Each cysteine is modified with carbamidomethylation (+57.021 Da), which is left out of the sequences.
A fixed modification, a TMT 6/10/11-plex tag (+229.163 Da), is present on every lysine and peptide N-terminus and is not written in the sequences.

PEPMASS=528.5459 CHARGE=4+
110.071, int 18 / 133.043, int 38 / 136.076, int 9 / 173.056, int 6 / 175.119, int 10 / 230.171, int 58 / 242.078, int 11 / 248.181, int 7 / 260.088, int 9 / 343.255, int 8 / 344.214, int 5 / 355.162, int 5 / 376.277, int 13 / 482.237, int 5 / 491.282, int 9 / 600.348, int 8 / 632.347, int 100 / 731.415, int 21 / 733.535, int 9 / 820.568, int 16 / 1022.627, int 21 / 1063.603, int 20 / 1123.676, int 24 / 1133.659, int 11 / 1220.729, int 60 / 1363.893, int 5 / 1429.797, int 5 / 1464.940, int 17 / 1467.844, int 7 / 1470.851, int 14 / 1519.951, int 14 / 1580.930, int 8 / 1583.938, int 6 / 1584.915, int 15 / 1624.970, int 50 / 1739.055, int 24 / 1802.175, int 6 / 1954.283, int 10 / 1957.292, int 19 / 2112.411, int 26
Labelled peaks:
y1+ +K 376.277
y3+ +KS 820.568
y5+ +SD 1022.627
y6+ +T 1123.676
y7+ +P 1220.729
b1+ +L 343.255
b4+ +SSD 632.347
b5+ +V 731.415
imm(C(cam)) 133.043
tag ion 230.171
Interpretation: LSSDVCPTSDKSK
Assignment confidence: confident
Share of listed intensity explained: 50%
Protein: Cation-independent mannose-6-phosphate receptor (IGF2R, P11717)
Protein's organism: Homo sapiens
Precursor neutral mass: 2110.154 Da
Residues the ladder does not order: S2-D4, S9-D10, K11-S12

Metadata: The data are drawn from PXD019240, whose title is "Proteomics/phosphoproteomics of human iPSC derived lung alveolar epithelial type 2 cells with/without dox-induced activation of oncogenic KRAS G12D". Sample from Homo sapiens. Sample details: strain: iPSC line with NKX2-1 GFP and SFTPC tdTomato reporters; material: iPSC-derived alveolar epithelial type 2 cells; genotype: doxycycline-inducible KRAS G12D in AAVS1; extract: whole proteome; tmt mix: doxycycline vs vehicle. The proteins underwent trypsin digestion. Data were collected on Q Exactive HF-X. The peak lists were processed by MaxQuant, which moves fragments of known charge to their 1+ m/z.